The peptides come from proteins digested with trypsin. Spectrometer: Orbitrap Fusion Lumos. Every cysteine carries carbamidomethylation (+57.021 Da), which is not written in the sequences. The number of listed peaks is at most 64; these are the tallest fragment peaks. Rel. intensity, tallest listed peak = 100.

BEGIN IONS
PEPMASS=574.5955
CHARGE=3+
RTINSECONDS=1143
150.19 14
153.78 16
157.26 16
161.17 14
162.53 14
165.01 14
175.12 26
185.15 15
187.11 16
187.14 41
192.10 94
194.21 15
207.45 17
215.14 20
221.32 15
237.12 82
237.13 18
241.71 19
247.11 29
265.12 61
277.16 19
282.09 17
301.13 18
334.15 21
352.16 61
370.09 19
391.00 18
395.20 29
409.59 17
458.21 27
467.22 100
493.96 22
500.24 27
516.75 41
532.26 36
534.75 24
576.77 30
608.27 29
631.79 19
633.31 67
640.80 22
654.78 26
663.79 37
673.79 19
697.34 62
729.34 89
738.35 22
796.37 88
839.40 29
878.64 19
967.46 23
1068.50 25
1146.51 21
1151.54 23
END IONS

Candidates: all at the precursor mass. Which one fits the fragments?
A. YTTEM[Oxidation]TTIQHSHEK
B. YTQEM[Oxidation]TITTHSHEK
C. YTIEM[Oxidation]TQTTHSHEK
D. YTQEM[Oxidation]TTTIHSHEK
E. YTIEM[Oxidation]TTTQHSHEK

(C)
Matched b and y ions per candidate: 3 for A, 5 for B, 9 for C, 3 for D and 7 for E.

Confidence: 99%
Fragment matches: 237.12 a(2), 247.11 b(2)-H2O, 265.12 b(2), 395.20 y(3)-H2O, 500.24 y(4), 534.75 y(9)^2+, 608.27 y(10)^2+, 663.79 y(11)-H2O^2+, 697.34 y(12)-CH4SO^2+, 729.34 y(12)^2+, 738.35 y(6), 839.40 y(7), 967.46 y(8), 1068.50 y(9), 1151.54 y(10)-CH4SO
Apparently also in the isolation window: DVHYTHYGR, 2+, precursor 574.26. Ions: 175.12 y(1), 352.16 b(3), 532.26 y(4), 633.31 y(5), 796.37 y(6)